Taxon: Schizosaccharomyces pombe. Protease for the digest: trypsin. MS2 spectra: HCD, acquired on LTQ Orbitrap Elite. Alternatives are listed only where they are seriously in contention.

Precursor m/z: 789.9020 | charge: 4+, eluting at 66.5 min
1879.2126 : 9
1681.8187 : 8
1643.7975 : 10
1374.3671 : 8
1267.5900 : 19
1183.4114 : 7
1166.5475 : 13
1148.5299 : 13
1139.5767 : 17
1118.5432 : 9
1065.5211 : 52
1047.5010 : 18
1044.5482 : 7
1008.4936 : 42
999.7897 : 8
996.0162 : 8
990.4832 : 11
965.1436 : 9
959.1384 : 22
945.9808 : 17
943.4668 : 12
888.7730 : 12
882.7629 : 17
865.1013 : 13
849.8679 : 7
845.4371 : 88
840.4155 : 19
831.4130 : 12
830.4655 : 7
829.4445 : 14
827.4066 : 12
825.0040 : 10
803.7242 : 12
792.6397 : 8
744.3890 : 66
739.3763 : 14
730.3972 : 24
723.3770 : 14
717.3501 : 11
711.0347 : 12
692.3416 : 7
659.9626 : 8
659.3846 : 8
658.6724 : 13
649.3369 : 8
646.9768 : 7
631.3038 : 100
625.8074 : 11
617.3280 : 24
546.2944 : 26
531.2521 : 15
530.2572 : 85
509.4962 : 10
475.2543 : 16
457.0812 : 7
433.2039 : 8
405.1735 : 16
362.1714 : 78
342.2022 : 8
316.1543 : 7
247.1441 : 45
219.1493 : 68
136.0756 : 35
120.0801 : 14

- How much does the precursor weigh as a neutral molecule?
  3155.579 Da. Working: subtract the proton mass 1.00728 from the m/z, then multiply by 4.

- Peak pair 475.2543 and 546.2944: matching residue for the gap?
  That is a gap of 71.0401, so it matches alanine (A) (residue mass 71.0371).

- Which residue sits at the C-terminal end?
  Arginine (R)

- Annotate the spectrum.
  y3 +EER at 433.20, y4 +P at 530.26, y5 +T at 631.30, y5²⁺ at 316.15, y6 +L at 744.39, y7 +T at 845.44, y8 +Y at 1008.49, y9 +G at 1065.52, y13²⁺ at 739.38, b2 +VF at 247.14, b3 +D at 362.17, b4 +L at 475.25, b5 +A at 546.29, b6 +A at 617.33, b16²⁺ at 840.42, b19²⁺ +PIT at 996.02, y8-H2O at 990.48, y9-H2O at 1047.50, b16-H2O²⁺ at 831.41, a2 at 219.15, imm. F at 120.08, imm. Y at 136.08

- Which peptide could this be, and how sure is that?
  1. VFDLAALVQSHPEANSPITTGYTLTPEER (prob. 0.99)

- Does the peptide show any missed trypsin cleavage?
  Zero.

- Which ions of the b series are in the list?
  b2, b3, b4, b5, b6, b16 and b19.